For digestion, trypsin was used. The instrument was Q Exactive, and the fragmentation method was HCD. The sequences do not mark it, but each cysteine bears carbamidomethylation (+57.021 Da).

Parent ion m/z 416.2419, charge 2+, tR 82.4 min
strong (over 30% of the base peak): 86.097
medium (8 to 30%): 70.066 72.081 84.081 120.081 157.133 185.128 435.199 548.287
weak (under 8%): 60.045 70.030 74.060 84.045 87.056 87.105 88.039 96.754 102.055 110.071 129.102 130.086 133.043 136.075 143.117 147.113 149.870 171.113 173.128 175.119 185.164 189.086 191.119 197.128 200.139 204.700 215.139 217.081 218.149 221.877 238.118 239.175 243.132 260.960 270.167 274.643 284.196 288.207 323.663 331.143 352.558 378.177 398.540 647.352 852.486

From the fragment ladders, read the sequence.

Precursor at m/z 416.2419 and 2+, hence neutral mass 830.469 Da.

y series, C-terminal end first, starting from the mass of water plus a proton (19.018):
y1 147.113: +128.095 = K
y2 218.149: +71.036 = A
y3 378.177: +160.028 = C(+57.02)
y4 435.199: +57.022 = G
y5 548.287: +113.088 = L/I
y6 647.352: +99.065 = V
How far from the last y ion to MH+? 184.12 = possibly A + L/I (order not shown)

b-ion ladder, read starting at the N-terminus, from a single proton (1.007):
b2 185.128: +184.121 = possibly A + L/I (order not shown)
b3 284.196: +99.068 = V

These singly charged ions give only part of the sequence: <gap 184.121>VLGCAK. I and L are not distinguished.

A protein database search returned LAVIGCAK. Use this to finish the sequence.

LA weighs 184.121, for the gap of 184.121.
Its calculated mass is 830.468 Da, and the precursor gives 830.469.

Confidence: 99%
Matched peaks:
* 86.097 = immonium L/I
* 72.081 = immonium V
* 157.133 = a(2)
* 185.128 = b(2)
* 435.199 = y(4)
* 548.287 = y(5)
* 84.081 = immonium K-NH3
* 129.102 = y(1)-H2O
* 647.352 = y(6)
* 130.086 = y(1)-NH3
* 284.196 = b(3)
* 147.113 = y(1)
* 218.149 = y(2)
* 200.139 = y(2)-H2O
* 143.117 = internal AV-CO
* 378.177 = y(3)
* 331.143 = internal IGC
* 133.043 = immonium C(cam)
* 171.113 = internal AV
* 274.643 = y(5)++